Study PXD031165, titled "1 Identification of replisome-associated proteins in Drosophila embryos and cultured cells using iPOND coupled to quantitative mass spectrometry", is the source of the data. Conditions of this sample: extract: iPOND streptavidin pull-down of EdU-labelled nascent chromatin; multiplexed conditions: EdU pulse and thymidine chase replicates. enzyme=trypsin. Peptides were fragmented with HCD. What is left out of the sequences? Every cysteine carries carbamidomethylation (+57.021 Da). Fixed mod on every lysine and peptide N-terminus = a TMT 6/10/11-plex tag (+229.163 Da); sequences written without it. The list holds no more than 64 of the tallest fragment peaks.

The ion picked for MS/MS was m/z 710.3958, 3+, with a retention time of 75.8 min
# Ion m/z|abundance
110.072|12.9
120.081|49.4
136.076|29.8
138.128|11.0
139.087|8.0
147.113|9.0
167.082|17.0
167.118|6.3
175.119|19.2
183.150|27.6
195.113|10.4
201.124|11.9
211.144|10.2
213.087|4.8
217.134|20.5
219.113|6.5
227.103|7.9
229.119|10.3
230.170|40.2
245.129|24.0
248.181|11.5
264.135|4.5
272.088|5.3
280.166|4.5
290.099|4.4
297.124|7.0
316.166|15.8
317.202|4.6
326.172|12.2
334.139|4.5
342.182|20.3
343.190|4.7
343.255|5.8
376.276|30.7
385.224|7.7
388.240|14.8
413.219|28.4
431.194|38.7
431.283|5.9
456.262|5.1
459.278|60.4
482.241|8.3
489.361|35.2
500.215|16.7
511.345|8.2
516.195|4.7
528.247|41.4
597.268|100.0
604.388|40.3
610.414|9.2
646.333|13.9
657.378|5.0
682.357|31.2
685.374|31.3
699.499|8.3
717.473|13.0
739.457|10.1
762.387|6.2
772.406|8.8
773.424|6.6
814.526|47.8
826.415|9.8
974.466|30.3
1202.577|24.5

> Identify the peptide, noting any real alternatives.
SAAPESSDLDLPIDIK [secure]

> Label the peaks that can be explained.
376.28 -> y_1; 489.36 -> y_2; 604.39 -> y_3; 717.47 -> y_4; 814.53 -> y_5; 317.20 -> b_1; 388.24 -> b_2; 459.28 -> b_3; 685.37 -> b_5; 772.41 -> b_6; 974.47 -> b_8; 1202.58 -> b_10; 431.28 -> a_3; 657.38 -> a_5; 272.09 -> internal SSD-H2O; 290.10 -> internal SSD; 326.17 -> internal DLP; 516.20 -> internal PESSD; 230.17 -> cleaved tag

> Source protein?
GEO10172p1 (mRpS18C, Q9VA81), residues 31 to 46.

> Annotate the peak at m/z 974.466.
At m/z 974.466: b_8, corresponding to the first 8 residues (SAAPESSD), charge 1+.

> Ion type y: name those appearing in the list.
y1, y2, y3, y4 and y5.

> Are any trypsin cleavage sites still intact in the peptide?
None.